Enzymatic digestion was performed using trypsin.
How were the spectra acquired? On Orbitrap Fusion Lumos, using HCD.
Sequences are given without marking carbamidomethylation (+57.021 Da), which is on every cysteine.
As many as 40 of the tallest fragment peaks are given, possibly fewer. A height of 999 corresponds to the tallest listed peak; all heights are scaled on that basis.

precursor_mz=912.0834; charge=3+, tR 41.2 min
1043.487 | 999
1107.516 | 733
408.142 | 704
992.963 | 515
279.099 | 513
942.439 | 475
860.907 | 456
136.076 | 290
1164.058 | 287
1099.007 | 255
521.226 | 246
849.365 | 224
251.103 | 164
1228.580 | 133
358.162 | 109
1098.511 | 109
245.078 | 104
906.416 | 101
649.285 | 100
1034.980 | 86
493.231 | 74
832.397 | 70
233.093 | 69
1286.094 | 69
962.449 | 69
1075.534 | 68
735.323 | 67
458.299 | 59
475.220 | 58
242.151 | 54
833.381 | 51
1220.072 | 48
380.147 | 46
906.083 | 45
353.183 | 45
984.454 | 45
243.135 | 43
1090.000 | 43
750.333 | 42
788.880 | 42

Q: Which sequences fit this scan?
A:
1) YDELQTTYGSTREDLINCNANTR (0.99)

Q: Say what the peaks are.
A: 136.08: Y immonium, 242.15: LQ internal, 243.14: EL internal, 245.08: DE internal, 251.10: a2, 279.10: b2, 358.16: DEL internal, 380.15: a3, 408.14: b3, 493.23: a4, 521.23: b4, 649.29: b5, 735.32: y6, 750.33: b6, 788.88: y13²⁺, 832.40: y14²⁺, 849.37: y7, 860.91: y15²⁺, 906.08: parent-H2O³⁺, 906.42: parent-NH3³⁺, 942.44: y16²⁺, 962.45: y8, 984.45: y17-NH3²⁺, 992.96: y17²⁺, 1034.98: y18-NH3²⁺, 1043.49: y18²⁺, 1075.53: y9, 1098.51: y19-H2O²⁺, 1099.01: y19-NH3²⁺, 1107.52: y19²⁺, 1164.06: y20²⁺, 1220.07: y21-NH3²⁺, 1228.58: y21²⁺, 1286.09: y22²⁺

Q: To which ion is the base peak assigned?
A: The peak at m/z 1043.487 is y18²⁺: the last 18 residues (TTYGSTREDLINCNANTR), charge 2+.

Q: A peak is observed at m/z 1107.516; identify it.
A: m/z 1107.516 is identified as y19²⁺, representing the last 19 residues (QTTYGSTREDLINCNANTR), charge 2+.